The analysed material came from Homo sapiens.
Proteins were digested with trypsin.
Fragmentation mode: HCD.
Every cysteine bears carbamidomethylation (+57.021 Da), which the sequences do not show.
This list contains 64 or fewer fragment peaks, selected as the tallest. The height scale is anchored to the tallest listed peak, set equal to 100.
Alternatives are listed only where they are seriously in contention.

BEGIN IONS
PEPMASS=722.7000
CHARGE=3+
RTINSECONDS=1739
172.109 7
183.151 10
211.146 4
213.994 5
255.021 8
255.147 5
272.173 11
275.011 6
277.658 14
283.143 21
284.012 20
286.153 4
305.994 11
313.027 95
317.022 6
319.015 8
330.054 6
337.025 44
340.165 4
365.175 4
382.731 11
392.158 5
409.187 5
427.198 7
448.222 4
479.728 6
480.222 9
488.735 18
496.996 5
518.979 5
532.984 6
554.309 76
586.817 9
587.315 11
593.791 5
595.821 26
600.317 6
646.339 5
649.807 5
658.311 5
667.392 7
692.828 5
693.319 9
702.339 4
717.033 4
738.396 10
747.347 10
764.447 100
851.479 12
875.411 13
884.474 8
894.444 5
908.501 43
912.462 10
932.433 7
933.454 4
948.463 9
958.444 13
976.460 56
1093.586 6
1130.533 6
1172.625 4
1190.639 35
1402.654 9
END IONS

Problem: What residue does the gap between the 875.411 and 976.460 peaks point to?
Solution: With a residue mass of 101.048, threonine (T) matches the gap of 101.049.

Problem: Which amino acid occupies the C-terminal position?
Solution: Arginine (R)

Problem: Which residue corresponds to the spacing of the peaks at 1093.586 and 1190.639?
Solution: The observed gap, 97.053, agrees with the residue mass of proline (P), 97.053.

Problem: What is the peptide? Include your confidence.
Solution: ERLSNM[+15.9949]QTPGQGSPLPGQPR (confident, 99%)

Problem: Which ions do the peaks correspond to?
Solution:
- 183.151: internal PL-CO
- 211.146: internal PL
- 255.147: y2-NH3
- 272.173: y2
- 277.658: y5++
- 283.143: internal PGQ
- 286.153: b2
- 340.165: internal PGQG
- 365.175: b6-H2O++
- 382.731: y7++
- 427.198: internal PGQGS
- 479.728: b8-H2O++
- 480.222: b8-NH3++
- 488.735: b8++
- 554.309: y5
- 586.817: y12-H2O++
- 587.315: y12-NH3++
- 595.821: y12++
- 600.317: b5
- 658.311: b12++
- 667.392: y6
- 692.828: b13-H2O++
- 693.319: b13-NH3++
- 717.033: prec-NH3+++
- 747.347: b6
- 764.447: y7
- 851.479: y8
- 875.411: b7
- 908.501: y9
- 912.462: b8-CH4SO
- 948.463: a8
- 958.444: b8-H2O
- 976.460: b8
- 1093.586: y11
- 1130.533: b10
- 1172.625: y12-H2O
- 1190.639: y12
- 1402.654: b13

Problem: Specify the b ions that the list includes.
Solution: b2, b5, b6, b7, b8, b10, b12 and b13.

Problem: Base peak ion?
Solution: The signal at m/z 764.447 corresponds to y7, namely the last 7 residues (PLPGQPR), charge 1+.

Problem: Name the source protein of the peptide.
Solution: CHD1 helical C-terminal domain containing protein 1 (CHCT1, Q86WR6), residues 182 to 201.

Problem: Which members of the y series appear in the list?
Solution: y2, y5, y6, y7, y8, y9, y11 and y12.